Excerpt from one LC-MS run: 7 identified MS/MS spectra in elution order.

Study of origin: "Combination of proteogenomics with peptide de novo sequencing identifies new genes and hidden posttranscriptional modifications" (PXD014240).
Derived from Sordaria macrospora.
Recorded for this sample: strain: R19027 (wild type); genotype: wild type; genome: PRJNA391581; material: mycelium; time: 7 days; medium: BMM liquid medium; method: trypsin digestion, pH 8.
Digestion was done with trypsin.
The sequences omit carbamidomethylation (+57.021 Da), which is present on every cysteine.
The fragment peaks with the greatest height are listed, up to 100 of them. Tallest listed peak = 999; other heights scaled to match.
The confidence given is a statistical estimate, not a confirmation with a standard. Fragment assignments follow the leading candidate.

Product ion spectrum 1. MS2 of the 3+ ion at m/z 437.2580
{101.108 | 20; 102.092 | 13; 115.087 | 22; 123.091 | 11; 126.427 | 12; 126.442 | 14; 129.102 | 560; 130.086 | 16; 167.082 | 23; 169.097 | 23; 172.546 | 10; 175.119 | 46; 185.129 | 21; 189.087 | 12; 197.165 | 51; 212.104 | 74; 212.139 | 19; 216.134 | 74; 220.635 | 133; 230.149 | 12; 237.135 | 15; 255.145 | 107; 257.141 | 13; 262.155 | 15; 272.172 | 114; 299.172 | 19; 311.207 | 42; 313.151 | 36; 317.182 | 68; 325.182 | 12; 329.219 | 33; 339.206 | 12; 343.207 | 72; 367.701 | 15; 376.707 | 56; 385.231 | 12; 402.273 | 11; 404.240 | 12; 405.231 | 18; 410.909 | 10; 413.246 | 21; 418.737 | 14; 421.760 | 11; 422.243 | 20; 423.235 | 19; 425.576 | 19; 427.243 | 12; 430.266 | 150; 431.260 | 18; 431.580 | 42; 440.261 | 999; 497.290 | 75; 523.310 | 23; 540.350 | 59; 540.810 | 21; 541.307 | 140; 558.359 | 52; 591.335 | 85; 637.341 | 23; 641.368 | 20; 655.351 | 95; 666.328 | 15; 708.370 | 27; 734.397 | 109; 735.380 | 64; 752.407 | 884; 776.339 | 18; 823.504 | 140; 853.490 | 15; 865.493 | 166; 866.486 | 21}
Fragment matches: 175.119: y1 +R, 272.172: y2 +P, 343.207: y3 +A, 440.261: y4 +P, 220.635: y4^2, 541.307: y5 +T, 655.351: y6 +N, 752.407: y7 +P, 376.707: y7^2, 865.493: y8 +L, 497.290: y9^2 +K, 540.810: y10^2 +S, 591.335: y11^2 +T, 230.149: b2 +KT, 317.182: b3 +S, 558.359: b5 +KL, 385.231: b7^2 +PN, 255.145: y2-NH3, 423.235: y4-NH3, 262.155: y5-H2O^2, 637.341: y6-H2O, 734.397: y7-H2O, 735.380: y7-NH3, 367.701: y7-H2O^2, 212.139: b2-H2O, 299.172: b3-H2O, 540.350: b5-H2O, 427.243: b8-NH3^2, 101.108: a1, 431.260: precursor-H2O^3, 431.580: precursor-NH3^3, 169.097: int PA, 189.087: int TS, 212.104: int PN, 216.134: int SK, 311.207: int SKL-H2O, 313.151: int PNT, 329.219: int SKL, 430.266: int TSKL
Candidates:
1) KTSKLPNTPAPR, probability 0.99
Elemental formula: C57H100N18O17; Explained intensity: 77%; Protein's organism: Sordaria macrospora

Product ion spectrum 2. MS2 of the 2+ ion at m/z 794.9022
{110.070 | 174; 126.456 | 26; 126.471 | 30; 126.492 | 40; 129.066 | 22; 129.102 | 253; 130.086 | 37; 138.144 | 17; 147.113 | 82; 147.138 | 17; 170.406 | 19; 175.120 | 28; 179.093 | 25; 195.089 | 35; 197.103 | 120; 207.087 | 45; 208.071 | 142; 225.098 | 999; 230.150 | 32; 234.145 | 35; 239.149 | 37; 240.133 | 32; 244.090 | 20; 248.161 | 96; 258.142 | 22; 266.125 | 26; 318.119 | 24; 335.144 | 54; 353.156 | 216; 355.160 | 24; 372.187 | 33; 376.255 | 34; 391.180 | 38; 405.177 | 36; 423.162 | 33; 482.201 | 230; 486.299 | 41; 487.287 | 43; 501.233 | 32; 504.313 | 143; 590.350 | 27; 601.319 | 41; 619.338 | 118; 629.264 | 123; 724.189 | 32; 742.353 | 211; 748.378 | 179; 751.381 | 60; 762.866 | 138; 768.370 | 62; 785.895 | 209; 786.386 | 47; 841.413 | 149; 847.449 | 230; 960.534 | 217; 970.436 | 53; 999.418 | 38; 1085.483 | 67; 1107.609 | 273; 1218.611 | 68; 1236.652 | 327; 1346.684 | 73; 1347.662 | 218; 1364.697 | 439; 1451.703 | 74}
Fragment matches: 147.113: y1 +K, 248.161: y2 +T, 376.255: y3 +K, 504.313: y4 +Q, 619.338: y5 +D, 748.378: y6 +E, 847.449: y7 +V, 960.534: y8 +L, 1107.609: y9 +F, 1236.652: y10 +E, 1364.697: y11 +Q, 751.381: y12^2 +H, 225.098: b2 +SH, 353.156: b3 +Q, 482.201: b4 +E, 629.264: b5 +F, 742.353: b6 +L, 841.413: b7 +V, 1085.483: b9 +ED, 129.102: y1-H2O, 130.086: y1-NH3, 230.150: y2-H2O, 486.299: y4-H2O, 487.287: y4-NH3, 601.319: y5-H2O, 1346.684: y11-H2O, 1347.662: y11-NH3, 207.087: b2-H2O, 335.144: b3-H2O, 197.103: a2, 785.895: precursor-H2O^2, 786.386: precursor-NH3^2, 244.090: int DQ, 266.125: int HQ, 372.187: int DQK, 405.177: int QEF, 501.233: int EDQK, 110.070: imm. H
Candidates:
1) SHQEFLVEDQKTK, probability 0.99
Elemental formula: C69H109N19O24; Explained intensity: 83%; Protein's organism: Sordaria macrospora

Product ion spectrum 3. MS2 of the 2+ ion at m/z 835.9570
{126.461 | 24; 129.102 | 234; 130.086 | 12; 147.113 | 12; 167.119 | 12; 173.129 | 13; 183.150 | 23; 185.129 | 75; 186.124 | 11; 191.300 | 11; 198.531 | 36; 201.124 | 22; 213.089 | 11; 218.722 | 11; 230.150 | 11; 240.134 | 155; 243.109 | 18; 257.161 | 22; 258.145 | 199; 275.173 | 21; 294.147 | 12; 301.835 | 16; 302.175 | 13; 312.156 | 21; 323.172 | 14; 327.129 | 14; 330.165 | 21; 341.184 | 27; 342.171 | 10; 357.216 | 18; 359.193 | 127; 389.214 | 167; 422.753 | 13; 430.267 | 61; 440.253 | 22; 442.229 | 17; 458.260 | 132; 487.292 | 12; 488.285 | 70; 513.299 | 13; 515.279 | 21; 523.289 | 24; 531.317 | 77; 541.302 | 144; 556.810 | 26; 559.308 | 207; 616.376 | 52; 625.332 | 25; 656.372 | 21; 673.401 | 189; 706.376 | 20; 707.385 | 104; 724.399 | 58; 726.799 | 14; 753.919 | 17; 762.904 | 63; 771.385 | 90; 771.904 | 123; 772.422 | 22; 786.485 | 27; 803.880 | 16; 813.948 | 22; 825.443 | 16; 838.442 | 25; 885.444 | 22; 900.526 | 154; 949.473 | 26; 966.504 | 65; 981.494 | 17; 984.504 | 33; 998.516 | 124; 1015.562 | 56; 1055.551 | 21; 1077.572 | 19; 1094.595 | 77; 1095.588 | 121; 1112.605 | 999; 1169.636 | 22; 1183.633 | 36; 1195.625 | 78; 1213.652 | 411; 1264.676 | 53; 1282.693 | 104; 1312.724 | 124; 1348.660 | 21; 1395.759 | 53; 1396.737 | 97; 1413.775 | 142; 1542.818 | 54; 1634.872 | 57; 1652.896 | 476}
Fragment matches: 147.113: y1 +K, 275.173: y2 +Q, 389.214: y3 +N, 488.285: y4 +V, 616.376: y5 +K, 673.401: y6 +G, 786.485: y7 +I, 900.526: y8 +N, 1015.562: y9 +D, 1112.605: y10 +P, 556.810: y10^2, 1213.652: y11 +T, 1312.724: y12 +V, 1413.775: y13 +T, 707.385: y13^2, 1542.818: y14 +E, 771.904: y14^2, 258.145: b2 +KE, 359.193: b3 +T, 458.260: b4 +V, 559.308: b5 +T, 656.372: b6 +P, 771.385: b7 +D, 885.444: b8 +N, 998.516: b9 +I, 1055.551: b10 +G, 1183.633: b11 +K, 1282.693: b12 +V, 1396.737: b13 +N, 762.904: b14^2 +Q, 129.102: y1-H2O, 130.086: y1-NH3, 257.161: y2-H2O, 1094.595: y10-H2O, 1095.588: y10-NH3, 1395.759: y13-H2O, 240.134: b2-H2O, 341.184: b3-H2O, 342.171: b3-NH3, 440.253: b4-H2O, 541.302: b5-H2O, 981.494: b9-NH3, 1264.676: b12-H2O, 230.150: a2, 430.267: a4, 531.317: a5, 173.129: int TV-CO, 186.124: int GK, 201.124: int TV, 213.089: int PD, 243.109: int NQ, 312.156: int ETV-H2O, 327.129: int PDN, 330.165: int ETV, 625.332: int PDNIGK
Candidates:
1) KETVTPDNIGKVNQK, probability 0.99
Elemental formula: C71H123N21O25; Explained intensity: 79%

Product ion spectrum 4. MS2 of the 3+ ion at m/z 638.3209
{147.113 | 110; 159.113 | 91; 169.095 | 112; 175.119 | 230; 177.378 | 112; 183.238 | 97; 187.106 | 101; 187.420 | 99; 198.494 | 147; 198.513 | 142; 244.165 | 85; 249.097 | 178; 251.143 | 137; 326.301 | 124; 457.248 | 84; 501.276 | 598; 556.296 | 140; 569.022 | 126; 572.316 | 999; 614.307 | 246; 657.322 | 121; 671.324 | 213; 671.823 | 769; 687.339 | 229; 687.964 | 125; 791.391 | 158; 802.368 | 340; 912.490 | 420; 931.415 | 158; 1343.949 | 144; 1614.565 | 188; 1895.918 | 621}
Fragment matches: 175.119: y1 +R, 501.276: y5, 251.143: y5^2, 572.316: y6 +A, 687.339: y7 +D, 802.368: y8 +D, 912.490: b7, 556.296: b9^2 +AQ, 671.324: b11^2 +DD, 169.095: int AP
Candidates:
1) RRVEELEAQDDAPAASR, probability 0.90
Elemental formula: C77H129N27O30; Explained intensity: 46%; Protein's organism: Sordaria macrospora

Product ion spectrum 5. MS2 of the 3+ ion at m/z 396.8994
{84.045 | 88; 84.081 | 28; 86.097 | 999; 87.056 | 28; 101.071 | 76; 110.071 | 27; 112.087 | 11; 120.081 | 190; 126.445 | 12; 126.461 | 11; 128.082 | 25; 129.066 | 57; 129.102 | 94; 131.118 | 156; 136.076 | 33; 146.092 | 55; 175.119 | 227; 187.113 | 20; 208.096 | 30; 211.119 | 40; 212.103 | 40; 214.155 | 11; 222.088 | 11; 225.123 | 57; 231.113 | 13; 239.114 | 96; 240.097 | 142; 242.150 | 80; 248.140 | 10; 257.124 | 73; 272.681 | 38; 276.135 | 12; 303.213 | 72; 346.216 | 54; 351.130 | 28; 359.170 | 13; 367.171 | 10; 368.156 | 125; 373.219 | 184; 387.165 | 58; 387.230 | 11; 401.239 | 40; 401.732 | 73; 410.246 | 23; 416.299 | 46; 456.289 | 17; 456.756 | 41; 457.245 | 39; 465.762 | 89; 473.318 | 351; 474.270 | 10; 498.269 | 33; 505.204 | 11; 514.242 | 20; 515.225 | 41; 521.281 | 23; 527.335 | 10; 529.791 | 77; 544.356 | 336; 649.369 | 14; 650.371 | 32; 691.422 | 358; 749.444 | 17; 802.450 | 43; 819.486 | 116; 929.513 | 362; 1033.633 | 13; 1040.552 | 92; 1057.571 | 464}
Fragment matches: 175.119: y1 +R, 303.213: y2 +K, 416.299: y3 +L, 473.318: y4 +G, 544.356: y5 +A, 272.681: y5^2, 691.422: y6 +F, 346.216: y6^2, 819.486: y7 +Q, 410.246: y7^2, 474.270: y8^2 +Q, 242.150: b2 +IQ, 498.269: b4 +QQ, 456.289: y4-NH3, 527.335: y5-NH3, 802.450: y7-NH3, 401.732: y7-NH3^2, 465.762: y8-NH3^2, 529.791: y9-NH3^2, 225.123: b2-NH3, 214.155: a2, 129.066: int AG, 248.140: int QF-CO, 257.124: int QQ, 276.135: int QF, 84.045: imm. Q-NH3, 84.081: imm. K-NH3, 86.097: imm. L/I, 101.071: imm. Q, 112.087: imm. R-NH3, 120.081: imm. F
Candidates:
1) IQQQFAGLKR, probability 0.99
Elemental formula: C53H89N17O14; Explained intensity: 60%; Protein's organism: Sordaria macrospora

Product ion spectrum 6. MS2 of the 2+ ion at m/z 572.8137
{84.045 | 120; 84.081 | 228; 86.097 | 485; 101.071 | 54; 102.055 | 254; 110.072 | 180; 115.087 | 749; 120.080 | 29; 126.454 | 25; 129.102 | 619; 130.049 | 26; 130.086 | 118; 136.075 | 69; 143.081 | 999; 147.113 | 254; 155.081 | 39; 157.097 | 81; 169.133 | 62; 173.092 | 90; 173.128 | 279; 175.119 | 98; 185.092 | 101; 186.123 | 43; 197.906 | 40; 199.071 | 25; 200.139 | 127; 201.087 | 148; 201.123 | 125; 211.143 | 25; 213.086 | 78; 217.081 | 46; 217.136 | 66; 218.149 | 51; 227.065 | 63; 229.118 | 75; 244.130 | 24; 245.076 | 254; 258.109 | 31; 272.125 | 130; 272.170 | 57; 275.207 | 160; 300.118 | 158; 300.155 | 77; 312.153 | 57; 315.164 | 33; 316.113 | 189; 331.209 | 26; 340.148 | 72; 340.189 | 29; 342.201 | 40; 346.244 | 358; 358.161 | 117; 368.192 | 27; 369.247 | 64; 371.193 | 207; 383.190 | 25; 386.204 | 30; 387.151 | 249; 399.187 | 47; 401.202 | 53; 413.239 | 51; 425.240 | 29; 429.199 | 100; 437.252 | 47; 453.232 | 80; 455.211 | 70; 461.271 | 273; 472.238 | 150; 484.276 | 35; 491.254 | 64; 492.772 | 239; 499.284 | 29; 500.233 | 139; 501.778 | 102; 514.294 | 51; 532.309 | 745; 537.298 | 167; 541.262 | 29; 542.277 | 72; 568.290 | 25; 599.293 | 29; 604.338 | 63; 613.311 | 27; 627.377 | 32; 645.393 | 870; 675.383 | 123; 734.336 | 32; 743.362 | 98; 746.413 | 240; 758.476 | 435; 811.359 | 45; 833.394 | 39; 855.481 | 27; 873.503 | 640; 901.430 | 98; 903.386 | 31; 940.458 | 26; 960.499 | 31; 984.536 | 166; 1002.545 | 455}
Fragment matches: 147.113: y1 +K, 275.207: y2 +K, 346.244: y3 +A, 461.271: y4 +D, 532.309: y5 +A, 645.393: y6 +L, 758.476: y7 +L, 873.503: y8 +D, 437.252: y8^2, 1002.545: y9 +E, 501.778: y9^2, 537.298: y10^2 +A, 143.081: b2 +AA, 272.125: b3 +E, 387.151: b4 +D, 500.233: b5 +L, 129.102: y1-H2O, 130.086: y1-NH3, 514.294: y5-H2O, 627.377: y6-H2O, 984.536: y9-H2O, 492.772: y9-H2O^2, 115.087: a2, 244.130: a3, 472.238: a5, 173.092: int AE-CO, 200.139: int AK, 201.087: int AE, 201.123: int DL-CO, 217.081: int ED-CO, 227.065: int ED-H2O, 229.118: int DL, 245.076: int ED, 258.109: int ADA, 300.155: int LAD, 315.164: int DAK, 316.113: int AED, 340.148: int EDL-H2O, 342.201: int DLL, 358.161: int EDL, 371.193: int LADA, 386.204: int ADAK, 413.239: int DLLA, 429.199: int AEDL, 84.045: imm. E-H2O, 84.081: imm. K-NH3, 86.097: imm. L/I, 102.055: imm. E
Candidates:
1) AAEDLLADAKK, probability 0.99
Elemental formula: C49H85N13O18; Explained intensity: 77%; Protein's organism: Sordaria macrospora

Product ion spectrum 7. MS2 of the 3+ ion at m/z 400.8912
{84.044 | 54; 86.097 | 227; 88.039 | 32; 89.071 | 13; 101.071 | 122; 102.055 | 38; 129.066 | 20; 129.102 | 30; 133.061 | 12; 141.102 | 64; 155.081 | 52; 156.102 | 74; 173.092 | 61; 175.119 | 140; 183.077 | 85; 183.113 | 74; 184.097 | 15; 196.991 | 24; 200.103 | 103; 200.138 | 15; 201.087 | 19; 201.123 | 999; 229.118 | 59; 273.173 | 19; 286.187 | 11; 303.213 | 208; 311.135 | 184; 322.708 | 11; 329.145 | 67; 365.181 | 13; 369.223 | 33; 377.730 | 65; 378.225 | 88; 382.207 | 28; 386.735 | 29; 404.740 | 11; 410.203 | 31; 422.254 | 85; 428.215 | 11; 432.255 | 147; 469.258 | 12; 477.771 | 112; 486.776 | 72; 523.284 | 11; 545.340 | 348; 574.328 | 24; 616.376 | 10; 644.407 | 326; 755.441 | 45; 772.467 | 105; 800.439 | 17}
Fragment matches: 175.119: y1 +R, 303.213: y2 +K, 432.255: y3 +E, 545.340: y4 +L, 273.173: y4^2, 644.407: y5 +V, 322.708: y5^2, 772.467: y6 +Q, 386.735: y6^2, 422.254: y7^2 +A, 486.776: y8^2 +E, 229.118: b2 +DI, 286.187: y2-NH3, 755.441: y6-NH3, 377.730: y6-H2O^2, 378.225: y6-NH3^2, 477.771: y8-H2O^2, 88.039: a1, 201.123: a2, 173.092: int EA-CO, 183.077: int EA-H2O, 200.103: int AQ, 201.087: int EA, 311.135: int EAQ-H2O, 329.145: int EAQ, 428.215: int EAQV, 84.044: imm. E-H2O, 86.097: imm. L/I, 101.071: imm. Q, 102.055: imm. E
Candidates:
1) DIEAQVLEKR, probability 0.99
Elemental formula: C51H89N15O18; Explained intensity: 87%; Protein's organism: Sordaria macrospora